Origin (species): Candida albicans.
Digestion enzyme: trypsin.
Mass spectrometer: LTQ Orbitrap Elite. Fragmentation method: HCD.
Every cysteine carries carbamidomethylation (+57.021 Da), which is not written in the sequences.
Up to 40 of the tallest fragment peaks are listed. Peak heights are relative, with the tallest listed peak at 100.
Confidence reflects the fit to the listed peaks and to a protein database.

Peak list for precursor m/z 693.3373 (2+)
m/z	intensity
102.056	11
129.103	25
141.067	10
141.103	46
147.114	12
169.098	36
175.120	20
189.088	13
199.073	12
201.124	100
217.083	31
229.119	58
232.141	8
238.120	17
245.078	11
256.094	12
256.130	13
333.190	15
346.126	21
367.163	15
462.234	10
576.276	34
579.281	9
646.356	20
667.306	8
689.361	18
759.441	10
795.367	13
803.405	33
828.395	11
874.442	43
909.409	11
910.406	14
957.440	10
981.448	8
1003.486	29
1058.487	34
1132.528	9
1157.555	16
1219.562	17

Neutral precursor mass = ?
A neutral mass of 1384.660 Da follows from (m/z − 1.00728) × 2.

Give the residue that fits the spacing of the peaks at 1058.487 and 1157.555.
Subtraction gives 99.068, which matches the residue mass of valine (V) (99.068).

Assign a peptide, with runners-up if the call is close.
* DIVTECETYKK, 0.99

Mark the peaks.
- 201.124: a2
- 229.119: b2
- 1058.487: y8
- 129.103: y1-H2O
- 1157.555: y9
- 147.114: y1
- 828.395: y6
- 102.056: Imm-E
- 957.440: y7
- 579.281: y9(2+)

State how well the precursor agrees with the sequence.
Calc. m/z 693.3345, error +4.0 ppm.

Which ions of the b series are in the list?
b2.

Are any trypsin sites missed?
n = 1; after K10.